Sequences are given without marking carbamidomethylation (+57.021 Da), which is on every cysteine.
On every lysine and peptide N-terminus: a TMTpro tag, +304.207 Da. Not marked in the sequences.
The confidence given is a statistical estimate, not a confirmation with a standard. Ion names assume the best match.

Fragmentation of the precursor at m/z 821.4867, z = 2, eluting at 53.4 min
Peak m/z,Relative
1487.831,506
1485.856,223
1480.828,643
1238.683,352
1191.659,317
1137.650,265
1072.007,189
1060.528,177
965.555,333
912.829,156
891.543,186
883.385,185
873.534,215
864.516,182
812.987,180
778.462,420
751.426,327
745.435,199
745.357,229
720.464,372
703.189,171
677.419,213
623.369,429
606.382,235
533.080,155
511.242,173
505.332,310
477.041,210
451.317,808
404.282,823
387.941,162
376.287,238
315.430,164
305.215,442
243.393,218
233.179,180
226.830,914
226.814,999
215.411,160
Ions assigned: 305.215: intact tag; 376.287: a1; 404.282: b1; 451.317: y1; 505.332: b2; 606.382: b3; 623.369: y3; 677.419: b4; 751.426: y4; 778.462: b5; 812.987: parent-NH3++; 864.516: y5; 873.534: b6-H2O; 891.543: b6; 965.555: y6; 1137.650: y8; 1191.659: b9; 1238.683: y9
Candidate sequences:
#1 VTTATLQGDK [99%]
Modifications: only the fixed ones; Chemical formula: C59[13C]14H126N14[15N]4O23; Calculated monoisotopic mass: 1640.9594 Da; Error: -0.4 ppm; Bond coverage: 8 of 9; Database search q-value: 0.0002; From protein: Protein glutaminase domain-containing protein (Bd2842, Q6MJD7); Residues the ladder does not order: G8-D9

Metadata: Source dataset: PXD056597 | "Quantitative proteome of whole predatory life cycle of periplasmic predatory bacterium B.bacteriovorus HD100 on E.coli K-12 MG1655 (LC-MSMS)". The sample is from Bdellovibrio bacteriovorus HD100. enzyme=trypsin. Instrument for these spectra: Orbitrap Fusion Lumos.